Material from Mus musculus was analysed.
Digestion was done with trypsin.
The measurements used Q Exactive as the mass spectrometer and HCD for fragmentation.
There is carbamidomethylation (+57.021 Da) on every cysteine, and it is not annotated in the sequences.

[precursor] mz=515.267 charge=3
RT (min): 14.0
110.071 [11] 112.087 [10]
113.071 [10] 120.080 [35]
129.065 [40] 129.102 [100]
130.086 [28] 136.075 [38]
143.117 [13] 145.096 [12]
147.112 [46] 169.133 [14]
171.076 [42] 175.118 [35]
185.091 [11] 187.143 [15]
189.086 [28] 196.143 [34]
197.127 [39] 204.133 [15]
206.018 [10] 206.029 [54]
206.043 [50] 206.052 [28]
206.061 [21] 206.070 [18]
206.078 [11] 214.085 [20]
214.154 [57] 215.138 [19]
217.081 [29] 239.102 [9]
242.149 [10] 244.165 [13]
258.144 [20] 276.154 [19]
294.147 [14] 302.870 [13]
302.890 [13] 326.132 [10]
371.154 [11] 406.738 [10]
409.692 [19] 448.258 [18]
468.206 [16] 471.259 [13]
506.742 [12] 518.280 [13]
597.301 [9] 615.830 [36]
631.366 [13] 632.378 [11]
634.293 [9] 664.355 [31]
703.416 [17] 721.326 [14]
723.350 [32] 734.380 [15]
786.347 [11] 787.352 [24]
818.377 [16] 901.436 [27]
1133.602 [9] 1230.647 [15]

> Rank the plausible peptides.
TDPPSADKTLLEEK (confidence 99%)

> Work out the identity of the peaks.
y1-H2O 129.102, y1-NH3 130.086, y1 147.112, a2 189.086, b2 217.081, y2-H2O 258.144, y2 276.154, internal PSAD 371.154, internal PPSAD 468.206, y4 518.280, y11^2 615.830, y5 631.366, y12^2 664.355, y10 1133.602, y11 1230.647